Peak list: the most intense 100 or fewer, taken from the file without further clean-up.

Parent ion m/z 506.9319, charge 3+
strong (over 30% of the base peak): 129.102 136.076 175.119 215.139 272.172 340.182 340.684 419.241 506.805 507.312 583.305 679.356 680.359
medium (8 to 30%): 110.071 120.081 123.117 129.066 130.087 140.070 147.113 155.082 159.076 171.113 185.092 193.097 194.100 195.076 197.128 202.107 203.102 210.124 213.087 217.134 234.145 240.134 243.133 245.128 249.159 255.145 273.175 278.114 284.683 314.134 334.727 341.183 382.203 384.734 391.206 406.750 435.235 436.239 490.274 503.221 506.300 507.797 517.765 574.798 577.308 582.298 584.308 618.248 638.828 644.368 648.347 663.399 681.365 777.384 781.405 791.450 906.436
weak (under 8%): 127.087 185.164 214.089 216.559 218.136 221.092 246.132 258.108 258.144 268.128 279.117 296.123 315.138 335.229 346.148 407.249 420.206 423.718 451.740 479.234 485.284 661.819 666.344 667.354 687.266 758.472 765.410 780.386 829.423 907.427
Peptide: EIIEKEEASAPFR (confident, 99%)
PTMs: none
Chemical formula: C67H107N17O23
Intensity explained: 17%
Cleavages seen: 10 of 12
Protein's organism: Ectocarpus siliculosus
Measured neutral mass: 1517.774 Da
Order not fixed by the main ion series: E1-I2, P11-F12
Assigned peaks:
F immonium: 120.081
y1: 175.119
y3++: 210.124
a2: 215.139
b2: 243.133
y3: 419.241
y4: 490.274
y9++: 517.765
y5: 577.308
y10++: 582.298
y11++: 638.828
y6: 648.347
y7: 777.384
y8: 906.436
Probably co-isolated: SRGSDDSSGFEHVFVGESK (4+), giving y1 147.113, y2 234.145, y4 420.206, b5 503.221, b6 618.248, y6 666.344, y7 765.410

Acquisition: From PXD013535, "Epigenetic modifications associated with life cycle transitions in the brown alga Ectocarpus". The sample originates from Ectocarpus siliculosus. The sample: strain: Ec32; material: histones from isolated nuclei; extract: acid-extracted histones, SDS-PAGE gel band, protease digest. The proteins had been digested by trypsin. MS instrument: Q Exactive HF-X | fragmentation: HCD.